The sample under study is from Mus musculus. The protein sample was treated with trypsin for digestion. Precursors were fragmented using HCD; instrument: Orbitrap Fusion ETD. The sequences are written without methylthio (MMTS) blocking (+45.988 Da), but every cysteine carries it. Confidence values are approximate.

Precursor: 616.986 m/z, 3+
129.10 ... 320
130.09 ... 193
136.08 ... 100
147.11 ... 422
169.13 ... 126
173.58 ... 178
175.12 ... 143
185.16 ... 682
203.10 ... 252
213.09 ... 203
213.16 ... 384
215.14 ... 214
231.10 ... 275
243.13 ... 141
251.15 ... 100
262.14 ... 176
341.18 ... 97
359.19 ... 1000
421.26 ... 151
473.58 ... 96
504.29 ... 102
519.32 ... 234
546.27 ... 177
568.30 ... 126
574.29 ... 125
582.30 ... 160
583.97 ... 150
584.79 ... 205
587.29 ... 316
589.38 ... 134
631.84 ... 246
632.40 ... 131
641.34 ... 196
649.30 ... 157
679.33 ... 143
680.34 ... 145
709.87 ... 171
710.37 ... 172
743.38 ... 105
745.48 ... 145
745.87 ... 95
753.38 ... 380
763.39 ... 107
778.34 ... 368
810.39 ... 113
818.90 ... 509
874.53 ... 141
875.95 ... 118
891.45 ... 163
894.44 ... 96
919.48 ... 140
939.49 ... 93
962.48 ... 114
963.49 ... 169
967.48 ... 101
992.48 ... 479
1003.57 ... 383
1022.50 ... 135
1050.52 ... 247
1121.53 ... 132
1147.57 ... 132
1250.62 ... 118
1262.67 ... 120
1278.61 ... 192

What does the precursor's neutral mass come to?
It comes to 1847.936 Da, via (m/z − 1.00728) × 3.

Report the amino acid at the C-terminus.
That is lysine (K).

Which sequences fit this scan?
  VLMSHLGRPDGVPMPDK - high, 99%

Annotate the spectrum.
y3 (359.19), a2 (185.16), y15++ (818.90), y1 (147.11), b2 (213.16), y14++ (753.38), y1-H2O (129.10), y5 (587.29), b12++ (631.84), y11++ (584.79), int PD (213.09), y12++ (641.34), y1-NH3 (130.09), y15+++ (546.27), y2 (262.14), y13++ isotope (710.37), y13++ (709.87), b11++ (582.30), y16+++ (583.97), b5 (568.30), b12 (1262.67), y15-NH3++ (810.39), y7 (743.38), int HL (251.15), y3-H2O (341.18)